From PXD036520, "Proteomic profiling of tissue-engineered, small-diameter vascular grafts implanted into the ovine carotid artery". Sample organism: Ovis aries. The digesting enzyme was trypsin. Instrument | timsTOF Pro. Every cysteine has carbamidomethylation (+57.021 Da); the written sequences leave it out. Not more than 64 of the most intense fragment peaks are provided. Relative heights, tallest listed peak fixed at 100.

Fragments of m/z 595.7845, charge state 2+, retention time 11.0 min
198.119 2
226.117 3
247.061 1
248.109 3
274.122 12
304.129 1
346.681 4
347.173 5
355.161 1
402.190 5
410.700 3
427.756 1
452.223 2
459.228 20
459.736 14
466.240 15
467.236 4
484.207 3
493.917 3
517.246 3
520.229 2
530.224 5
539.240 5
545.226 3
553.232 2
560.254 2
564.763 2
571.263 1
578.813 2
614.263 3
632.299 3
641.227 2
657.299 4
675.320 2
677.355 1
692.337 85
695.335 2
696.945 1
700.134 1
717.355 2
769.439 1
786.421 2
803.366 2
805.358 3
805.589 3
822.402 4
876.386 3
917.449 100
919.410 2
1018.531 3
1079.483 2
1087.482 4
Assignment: ICPQPEQYR
Conf.: 99%
PTMs: only the fixed ones
Elemental formula: C51H79N15O16S
Theoretical neutral mass: 1189.5550 Da
Intensity explained: 68%
Cleavages seen: 5 of 8
Stretches of unproven order: P5-E6, Q7-R9
Explained peaks: {"internal PQ": 226.117, "b2": 274.122, "internal QPE": 355.161, "y6-NH3 2+": 402.190, "y6 2+": 410.700, "y7 2+": 459.228, "y3": 466.240, "y8 2+": 539.240, "y5": 692.337, "y6-NH3": 803.366, "y7": 917.449}